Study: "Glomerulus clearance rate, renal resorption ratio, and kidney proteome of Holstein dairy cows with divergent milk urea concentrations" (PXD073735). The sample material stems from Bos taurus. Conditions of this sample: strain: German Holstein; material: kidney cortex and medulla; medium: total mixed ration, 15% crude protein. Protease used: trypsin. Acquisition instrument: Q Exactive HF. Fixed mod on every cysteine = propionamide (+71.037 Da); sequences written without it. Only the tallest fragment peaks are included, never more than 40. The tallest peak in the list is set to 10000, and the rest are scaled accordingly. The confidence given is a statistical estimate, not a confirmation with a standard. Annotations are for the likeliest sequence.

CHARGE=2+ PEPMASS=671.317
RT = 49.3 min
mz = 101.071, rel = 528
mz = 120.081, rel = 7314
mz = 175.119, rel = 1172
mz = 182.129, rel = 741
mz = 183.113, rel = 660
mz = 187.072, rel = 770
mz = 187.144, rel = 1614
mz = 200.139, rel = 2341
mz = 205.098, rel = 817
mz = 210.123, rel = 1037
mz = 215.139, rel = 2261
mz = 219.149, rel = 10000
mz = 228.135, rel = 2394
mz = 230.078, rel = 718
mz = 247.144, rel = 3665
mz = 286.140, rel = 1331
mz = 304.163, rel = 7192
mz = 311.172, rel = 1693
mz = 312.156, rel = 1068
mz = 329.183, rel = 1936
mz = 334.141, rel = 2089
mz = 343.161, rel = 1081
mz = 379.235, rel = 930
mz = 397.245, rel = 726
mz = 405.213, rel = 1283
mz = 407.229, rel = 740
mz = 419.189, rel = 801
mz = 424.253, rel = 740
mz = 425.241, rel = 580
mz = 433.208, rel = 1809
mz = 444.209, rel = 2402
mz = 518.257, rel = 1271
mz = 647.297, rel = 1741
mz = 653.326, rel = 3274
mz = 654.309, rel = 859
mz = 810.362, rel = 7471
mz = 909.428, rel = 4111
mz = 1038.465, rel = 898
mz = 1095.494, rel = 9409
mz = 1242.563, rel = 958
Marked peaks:
120.081 imm F
175.119 y1
187.072 int GE
205.098 int FG
219.149 a2
247.144 b2
286.140 int GEV
304.163 b3
334.141 int FGE
405.213 a4
419.189 y3
433.208 b4
518.257 y4
647.297 y5
810.362 y6
909.428 y7
1095.494 y9
1242.563 y10
Best hit: VFGEVYEVDER
Confidence in the match: 99%
Alternatives: none found
PTMs: none
Monoisotopic mass: 1340.6248 Da
Cleavages seen: 9 of 10
Observed mass: 1340.619 Da
Stretches of unproven order: D9-E10